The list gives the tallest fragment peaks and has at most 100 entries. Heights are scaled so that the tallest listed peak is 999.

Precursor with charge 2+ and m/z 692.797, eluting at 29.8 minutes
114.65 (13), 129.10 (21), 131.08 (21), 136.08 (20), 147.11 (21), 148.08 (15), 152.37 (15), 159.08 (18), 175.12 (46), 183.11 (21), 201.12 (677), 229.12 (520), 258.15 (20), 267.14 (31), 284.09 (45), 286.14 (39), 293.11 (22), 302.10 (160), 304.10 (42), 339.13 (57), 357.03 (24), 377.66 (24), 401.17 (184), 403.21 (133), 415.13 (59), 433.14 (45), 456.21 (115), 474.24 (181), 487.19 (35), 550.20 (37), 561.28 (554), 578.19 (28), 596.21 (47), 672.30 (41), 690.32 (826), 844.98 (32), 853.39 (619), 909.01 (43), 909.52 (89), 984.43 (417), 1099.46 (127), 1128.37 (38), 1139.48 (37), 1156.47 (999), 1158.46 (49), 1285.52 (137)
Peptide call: VEGDMYESANNR
How sure: firm
Mods: none
Elemental formula: C55H85N17O23S
Calculated mass: 1383.5725 Da
Bonds covered: 10 of 11
Protein match: Histone acetyltransferase p300 (EP300, Q09472)
Organism: Homo sapiens
Neutral mass: 1383.579 Da
Residues the ladder does not order: none
Peak assignments: internal SA-28 = 131.08, Imm-Y = 136.08, internal SA = 159.08, y1 = 175.12, a2 = 201.12, b2 = 229.12, a3 = 258.15, internal EGD-18 = 284.09, b3 = 286.14, internal EGD = 302.10, internal GDM = 304.10, b4 = 401.17, y3 = 403.21, internal EGDM = 433.14, y4 = 474.24, y5 = 561.28, y6-18 = 672.30, y6 = 690.32, y7 = 853.39, y8 = 984.43, y9 = 1099.46, y10 = 1156.47, y11 = 1285.52

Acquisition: The sample comes from Homo sapiens. The protease here was trypsin. Ion dissociation was performed by HCD.